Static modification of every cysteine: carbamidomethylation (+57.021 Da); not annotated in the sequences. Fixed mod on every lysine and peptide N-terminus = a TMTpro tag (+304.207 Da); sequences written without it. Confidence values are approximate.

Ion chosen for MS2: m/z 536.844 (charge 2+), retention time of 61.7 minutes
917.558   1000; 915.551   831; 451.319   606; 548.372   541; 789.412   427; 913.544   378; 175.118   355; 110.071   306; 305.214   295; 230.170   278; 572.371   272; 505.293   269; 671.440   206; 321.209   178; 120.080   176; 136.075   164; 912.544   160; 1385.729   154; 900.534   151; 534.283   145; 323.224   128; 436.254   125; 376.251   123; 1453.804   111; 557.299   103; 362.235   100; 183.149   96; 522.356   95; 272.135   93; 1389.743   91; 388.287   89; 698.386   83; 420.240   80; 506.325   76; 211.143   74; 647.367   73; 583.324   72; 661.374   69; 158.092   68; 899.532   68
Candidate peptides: {"GPLVINR": 0.90}
Modified residues: only the fixed ones
Bonds covered: 4 of 6
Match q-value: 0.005
Neutral mass: 1071.673 Da
Residues the ladder does not order: P2-L3, I5-N6
Marked peaks: 175.12: y(1), 362.24: b(1), 572.37: b(3), 671.44: b(4), 158.09: y(1)-NH3, 272.14: y(2)-NH3, 305.21: tag ion

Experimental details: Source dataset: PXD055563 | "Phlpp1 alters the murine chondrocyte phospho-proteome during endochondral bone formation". Organism of origin: Mus musculus. Experimental condition: material: chondrocytes; extract: total protein (unenriched); fraction: 10. Protein digestion was performed with trypsin. MS/MS acquired on Orbitrap Fusion Lumos.